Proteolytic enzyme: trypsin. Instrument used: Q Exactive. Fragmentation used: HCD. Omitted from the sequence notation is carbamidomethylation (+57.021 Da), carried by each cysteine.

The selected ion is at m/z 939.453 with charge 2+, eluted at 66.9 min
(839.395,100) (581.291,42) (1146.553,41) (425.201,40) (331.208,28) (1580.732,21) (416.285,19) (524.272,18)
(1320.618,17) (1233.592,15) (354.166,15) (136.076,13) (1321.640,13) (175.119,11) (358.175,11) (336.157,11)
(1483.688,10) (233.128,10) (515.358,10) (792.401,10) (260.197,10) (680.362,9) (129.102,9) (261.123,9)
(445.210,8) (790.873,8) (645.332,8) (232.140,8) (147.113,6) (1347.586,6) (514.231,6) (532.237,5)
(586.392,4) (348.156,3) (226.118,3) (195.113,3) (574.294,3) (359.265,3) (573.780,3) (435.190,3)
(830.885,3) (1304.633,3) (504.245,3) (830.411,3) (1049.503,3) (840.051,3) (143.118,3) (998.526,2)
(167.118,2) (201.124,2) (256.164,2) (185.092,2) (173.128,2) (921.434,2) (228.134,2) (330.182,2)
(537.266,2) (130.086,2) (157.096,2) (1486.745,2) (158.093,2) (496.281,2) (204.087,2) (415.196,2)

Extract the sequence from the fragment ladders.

Precursor (2+) at m/z 939.453: neutral mass 1876.891 Da.

y series, reading in from the C-terminus, initial value water plus a proton (19.018):
y1 175.119: +156.101 = R
y2 232.140: +57.021 = G
y3 331.208: +99.068 = V
y5 574.294: +243.086 = a gap that fits D + Q, or E + N, or G + W (order open)
y7 792.401: +218.107 = a gap that fits A + F (order open)
y8 921.434: +129.033 = E
y9 1049.503: +128.069 = Q
y10 1146.553: +97.050 = P
y12 1320.618: +174.065 = perhaps S + S
y13 1483.688: +163.070 = Y
y14 1580.732: +97.044 = P
From the final y ion to the full peptide (MH+): 297.17 = an unassigned stretch

b ions read from the N-terminal end; the starting point is a proton (1.007):
b2 201.124: +200.117 = a gap that fits L/I + S, or T + V (order open)
b ion 645.332: +444.208 = an unassigned stretch
b ion 1233.592: +588.260 = an unassigned stretch
b ion 1304.633: +71.041 = A

Between the cleavages of b 201.124 and y 1580.732, by the precursor mass: 97.05 = P
Between the cleavages of b 645.332 and y 1320.618, by the precursor mass: 87.04 = S
Between the cleavages of b 645.332 and y 1146.553, by the precursor mass: 87.02 = S
Between the cleavages of b 1233.592 and y 792.401, by the precursor mass: 147.09 = F

Partial sequence: [200.117]PPYSSPQEFA[243.086]VGR.

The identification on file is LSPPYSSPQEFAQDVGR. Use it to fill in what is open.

LS weighs 200.116, for the gap of 200.117.
QD weighs 243.086, for the gap of 243.086.
Calculated mass 1876.896 Da; observed 1876.891 Da.

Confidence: very strong
Marked peaks:
* 129.10 = int(VG-CO)
* 136.08 = Imm-Y
* 157.10 = int(VG)
* 158.09 = y1-NH3+
* 167.12 = int(PP-CO)
* 173.13 = a2+
* 175.12 = y1+
* 185.09 = int(SP)
* 195.11 = int(PP)
* 201.12 = b2+
* 226.12 = int(PQ)
* 232.14 = y2+
* 233.13 = int(PY-CO)
* 261.12 = int(PY)
* 331.21 = y3+
* 348.16 = int(PYS)
* 358.18 = int(PPY)
* 435.19 = int(PYSS)
* 445.21 = int(SPPY)
* 532.24 = int(PPYSS)
* 573.78 = y10++
* 574.29 = y5+
* 645.33 = b6+
* 790.87 = y14++
* 792.40 = y7+
* 830.89 = y15-NH3++
* 839.40 = y15++
* 921.43 = y8+
* 1049.50 = y9+
* 1146.55 = y10+
* 1233.59 = b11+
* 1304.63 = b12+
* 1320.62 = y12+
* 1483.69 = y13+
* 1580.73 = y14+